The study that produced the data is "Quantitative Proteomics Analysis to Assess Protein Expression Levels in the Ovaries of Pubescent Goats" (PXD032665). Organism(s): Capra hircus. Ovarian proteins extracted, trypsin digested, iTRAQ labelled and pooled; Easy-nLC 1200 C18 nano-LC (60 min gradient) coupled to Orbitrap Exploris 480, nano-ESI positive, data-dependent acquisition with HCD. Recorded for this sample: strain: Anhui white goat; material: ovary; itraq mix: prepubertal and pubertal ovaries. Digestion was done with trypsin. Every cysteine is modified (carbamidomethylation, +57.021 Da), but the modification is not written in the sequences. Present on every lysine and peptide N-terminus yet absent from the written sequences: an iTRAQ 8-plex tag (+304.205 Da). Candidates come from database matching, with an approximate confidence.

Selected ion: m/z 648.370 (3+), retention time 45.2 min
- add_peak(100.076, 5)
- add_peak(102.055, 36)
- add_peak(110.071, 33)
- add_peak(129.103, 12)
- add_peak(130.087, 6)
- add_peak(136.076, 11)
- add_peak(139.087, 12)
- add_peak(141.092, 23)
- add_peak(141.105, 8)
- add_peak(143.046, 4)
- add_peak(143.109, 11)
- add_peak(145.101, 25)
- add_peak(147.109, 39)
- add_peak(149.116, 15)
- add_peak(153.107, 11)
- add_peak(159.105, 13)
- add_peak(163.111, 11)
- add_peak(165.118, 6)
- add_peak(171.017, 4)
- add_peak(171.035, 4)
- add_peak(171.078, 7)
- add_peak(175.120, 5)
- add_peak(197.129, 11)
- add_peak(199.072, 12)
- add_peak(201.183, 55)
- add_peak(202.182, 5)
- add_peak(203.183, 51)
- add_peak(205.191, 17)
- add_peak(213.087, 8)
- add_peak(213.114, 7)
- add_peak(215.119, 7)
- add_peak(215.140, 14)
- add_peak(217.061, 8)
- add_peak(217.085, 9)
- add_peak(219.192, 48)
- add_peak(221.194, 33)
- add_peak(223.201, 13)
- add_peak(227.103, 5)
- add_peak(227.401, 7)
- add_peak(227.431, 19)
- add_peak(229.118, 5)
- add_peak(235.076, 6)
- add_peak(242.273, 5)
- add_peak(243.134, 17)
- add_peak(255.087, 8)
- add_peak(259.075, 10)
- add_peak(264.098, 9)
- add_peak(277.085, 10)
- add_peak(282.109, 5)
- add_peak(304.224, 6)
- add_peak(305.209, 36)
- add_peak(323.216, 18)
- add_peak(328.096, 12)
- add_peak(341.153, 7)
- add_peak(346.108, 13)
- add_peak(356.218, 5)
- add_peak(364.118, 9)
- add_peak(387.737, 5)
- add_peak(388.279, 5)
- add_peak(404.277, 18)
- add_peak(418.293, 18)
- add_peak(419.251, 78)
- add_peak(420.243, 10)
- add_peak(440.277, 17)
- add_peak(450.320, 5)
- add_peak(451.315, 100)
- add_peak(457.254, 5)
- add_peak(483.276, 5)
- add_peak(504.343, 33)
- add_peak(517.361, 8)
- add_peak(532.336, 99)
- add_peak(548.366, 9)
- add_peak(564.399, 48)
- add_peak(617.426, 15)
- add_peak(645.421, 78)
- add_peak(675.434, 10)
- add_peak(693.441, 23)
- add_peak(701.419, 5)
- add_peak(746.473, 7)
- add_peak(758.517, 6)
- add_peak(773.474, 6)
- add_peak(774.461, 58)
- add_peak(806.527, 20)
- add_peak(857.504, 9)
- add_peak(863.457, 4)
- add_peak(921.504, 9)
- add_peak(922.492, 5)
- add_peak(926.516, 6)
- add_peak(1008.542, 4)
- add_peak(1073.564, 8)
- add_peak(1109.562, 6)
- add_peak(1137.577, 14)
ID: NLIEM[Oxidation]SELEIK
Assignment confidence: 99%
Chemical formula: C71[13C]14H147N19[15N]2O27S
Calculated mass: 1942.0906 Da
Observed mass: 1942.088 Da
Order taken from the database: none
Marked peaks: 451.32 (y1+) | 564.40 (y2+) | 693.44 (y3+) | 806.53 (y4+) | 419.25 (b1+) | 532.34 (b2+) | 645.42 (b3+) | 774.46 (b4+) | 921.50 (b5+) | 1008.54 (b6+) | 1137.58 (b7+) | 675.43 (y3-H2O+) | 857.50 (b5-CH4SO+) | 504.34 (a2+) | 617.43 (a3+) | 746.47 (a4+) | 346.11 (internal EM[Oxidation]S-H2O) | 356.22 (internal LIE) | 364.12 (internal EM[Oxidation]S) | 102.06 (imm(E)) | 305.21 (whole tag)